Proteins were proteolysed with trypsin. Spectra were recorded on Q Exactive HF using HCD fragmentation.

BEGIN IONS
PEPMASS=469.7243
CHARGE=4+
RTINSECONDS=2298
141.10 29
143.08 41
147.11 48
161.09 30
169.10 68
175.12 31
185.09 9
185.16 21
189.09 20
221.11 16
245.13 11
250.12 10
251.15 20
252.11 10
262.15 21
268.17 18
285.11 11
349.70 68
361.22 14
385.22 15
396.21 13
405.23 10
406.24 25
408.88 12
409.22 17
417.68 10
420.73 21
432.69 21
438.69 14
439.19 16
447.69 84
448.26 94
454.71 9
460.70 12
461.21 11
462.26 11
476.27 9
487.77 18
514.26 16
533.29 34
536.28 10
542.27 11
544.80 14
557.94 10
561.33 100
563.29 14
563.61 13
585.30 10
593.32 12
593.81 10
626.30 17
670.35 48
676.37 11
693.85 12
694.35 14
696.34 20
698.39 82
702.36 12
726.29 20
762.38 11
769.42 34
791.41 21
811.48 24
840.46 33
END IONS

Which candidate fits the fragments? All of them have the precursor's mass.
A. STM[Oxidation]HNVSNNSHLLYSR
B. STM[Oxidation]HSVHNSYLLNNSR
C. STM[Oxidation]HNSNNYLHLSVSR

Option C.

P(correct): 90%
Could also be: STMH[Oxidation]NSNNYLHLSVSR (10%)
Labelled peaks for the first candidate: 161.09 is a2, 175.12 is y1, 189.09 is b2, 245.13 is y2-17, 251.15 is int LH, 252.11 is int HN, 262.15 is y2, 285.11 is b5-18^2+, 349.70 is y6^2+, 361.22 is y3, 406.24 is y7^2+, 439.19 is b11^3+, 448.26 is y4, 487.77 is y8^2+, 514.26 is y13^3+, 536.28 is y9-17^2+, 544.80 is y9^2+, 561.33 is y5, 693.85 is y12-17^2+, 694.35 is y12-17^2+ isotope, 698.39 is y6, 702.36 is y12^2+, 811.48 is y7